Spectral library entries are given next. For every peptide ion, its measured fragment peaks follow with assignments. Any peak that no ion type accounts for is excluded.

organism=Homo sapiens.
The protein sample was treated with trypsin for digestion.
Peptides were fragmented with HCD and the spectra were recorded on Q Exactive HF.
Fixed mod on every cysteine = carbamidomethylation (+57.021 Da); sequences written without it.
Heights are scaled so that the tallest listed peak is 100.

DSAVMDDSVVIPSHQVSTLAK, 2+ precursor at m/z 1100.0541
- 129.103 3 <y1-H2O>
- 147.114 3 <y1>
- 218.150 5 <y2>
- 256.093 15 <b3-H2O>
- 274.104 24 <b3>
- 331.236 3 <y3>
- 345.177 5 <a4>
- 362.102 2 <MDD internal>
- 373.171 22 <b4>
- 401.205 3 <DSVV internal>
- 504.214 5 <b5>
- 519.314 5 <y5>
- 618.390 3 <y6>
- 619.240 4 <b6>
- 734.262 4 <b7>
- 746.449 4 <y7>
- 803.290 8 <b8-H2O>
- 821.303 9 <b8>
- 883.504 5 <y8>
- 902.356 16 <b9-H2O>
- 920.370 9 <b9>
- 1001.421 5 <b10-H2O>
- 1019.439 10 <b10>
- 1049.590 4 <y10-H2O>
- 1067.585 100 <y10>
- 1132.530 3 <b11>
- 1180.671 29 <y11>
- 1279.739 28 <y12>
- 1378.814 7 <y13>
- 1465.839 7 <y14>
- 1580.860 6 <y15>
- 1695.891 9 <y16>
- 1826.949 9 <y17>
Est. probability: 0.99